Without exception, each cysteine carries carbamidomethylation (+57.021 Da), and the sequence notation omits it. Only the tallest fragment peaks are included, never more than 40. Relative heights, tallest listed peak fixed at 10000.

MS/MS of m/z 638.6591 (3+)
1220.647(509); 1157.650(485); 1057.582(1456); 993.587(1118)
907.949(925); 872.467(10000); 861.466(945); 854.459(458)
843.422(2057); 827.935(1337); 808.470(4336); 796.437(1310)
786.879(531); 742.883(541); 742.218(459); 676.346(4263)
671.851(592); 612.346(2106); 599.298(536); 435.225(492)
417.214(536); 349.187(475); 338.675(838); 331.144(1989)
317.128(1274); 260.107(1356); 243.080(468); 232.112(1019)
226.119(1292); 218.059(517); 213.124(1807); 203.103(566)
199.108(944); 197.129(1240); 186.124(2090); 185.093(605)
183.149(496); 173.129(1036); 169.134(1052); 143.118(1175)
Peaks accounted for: 676.346 is y6, 338.675 is y6²⁺, 872.467 is y8, 1057.582 is y10, 1220.647 is y11, 742.883 is y13²⁺, 827.935 is y15²⁺, 907.949 is y16²⁺, 260.107 is b2, 317.128 is b3, 203.103 is y2-CH4SO, 612.346 is y6-CH4SO, 808.470 is y8-CH4SO, 854.459 is y8-H2O, 993.587 is y10-CH4SO, 232.112 is a2, 169.134 is internal PV-CO, 186.124 is internal GK, 197.129 is internal PV, 218.059 is internal CG, 331.144 is internal CGL, 349.187 is internal YGK, 435.225 is internal GLYT
Proposed peptides:
- VCGLYTYGKPVPGRVTM[Oxidation] | confident
Backbone bonds with an ion: 8 of 16 | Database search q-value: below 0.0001 | Protein match: Alpha-2-macroglobulin (A2M, Q7SIH1) | Protein positions: 250-266 | Measured neutral mass: 1912.955 Da

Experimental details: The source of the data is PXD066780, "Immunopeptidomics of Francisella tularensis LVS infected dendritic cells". The samples were not digested with a protease. The data come from Q Exactive.